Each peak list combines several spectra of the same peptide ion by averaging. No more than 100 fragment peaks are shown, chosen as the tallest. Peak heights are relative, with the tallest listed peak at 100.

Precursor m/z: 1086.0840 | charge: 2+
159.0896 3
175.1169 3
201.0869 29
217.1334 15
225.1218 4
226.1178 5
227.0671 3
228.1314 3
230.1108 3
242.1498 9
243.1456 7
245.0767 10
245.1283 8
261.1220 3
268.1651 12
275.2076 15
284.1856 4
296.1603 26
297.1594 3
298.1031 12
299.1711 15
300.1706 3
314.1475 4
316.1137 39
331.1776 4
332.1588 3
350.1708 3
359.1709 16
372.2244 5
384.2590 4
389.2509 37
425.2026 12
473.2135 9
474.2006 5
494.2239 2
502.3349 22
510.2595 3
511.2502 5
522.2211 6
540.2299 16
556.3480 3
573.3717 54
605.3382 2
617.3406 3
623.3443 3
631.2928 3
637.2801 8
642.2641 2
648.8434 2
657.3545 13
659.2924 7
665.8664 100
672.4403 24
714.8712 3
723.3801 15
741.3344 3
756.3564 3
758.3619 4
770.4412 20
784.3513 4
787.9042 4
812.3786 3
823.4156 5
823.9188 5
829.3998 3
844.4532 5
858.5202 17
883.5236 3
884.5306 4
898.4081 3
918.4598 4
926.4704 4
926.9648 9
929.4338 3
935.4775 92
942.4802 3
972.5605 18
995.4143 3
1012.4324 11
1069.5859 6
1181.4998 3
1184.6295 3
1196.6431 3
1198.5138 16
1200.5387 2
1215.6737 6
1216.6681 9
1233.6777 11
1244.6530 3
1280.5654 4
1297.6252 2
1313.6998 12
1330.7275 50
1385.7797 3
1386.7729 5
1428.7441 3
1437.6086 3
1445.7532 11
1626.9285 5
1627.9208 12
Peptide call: GVKQLAEDPFNNWVALNKK, probability 99%
Modified residues: none | Molecular formula: C99H155N27O28 | Calculated monoisotopic mass: 2170.1535 Da | Matched intensity: 70% | Protein: Small ribosomal subunit protein bS1 (rpsA, P0AG67) | Taxon: Escherichia coli
Annotation:
y11^2 665.87
y16-NH3^2 935.48
y5 573.37
y11 1330.73
int(AED) 316.11
y3 389.25
int(AE) 201.09
y6 672.44
y4 502.33
y8 972.56
y7 858.52
int(PFN) 359.17
y12^2 723.38
y2 275.21
int(ALN) 299.17
int(PF-CO) 217.13
y11-NH3^2 657.35
int(AED-H2O) 298.10
b3-NH3 268.17
y12 1445.75
y10 1233.68
int(ED) 245.08
int(QL) 242.15
int(PFNN) 473.21
int(PF) 245.13
int(NK) 243.15
int(PFNNW) 659.29
y9-NH3 1069.59
y14^2 13C 823.92
int(DPFN) 474.20
y14^2 823.42
y3-NH3 372.22
int(PFNNWV) 758.36
y13^2 787.90
y5-NH3 556.35
int(ED-H2O) 227.07
y12-NH3^2 714.87
int(ALN) 13C 300.17
int(LN) 228.13
y10^2 617.34
imm(W) 159.09

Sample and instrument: This one is from Escherichia coli. The technique used to fragment the peptides was HCD.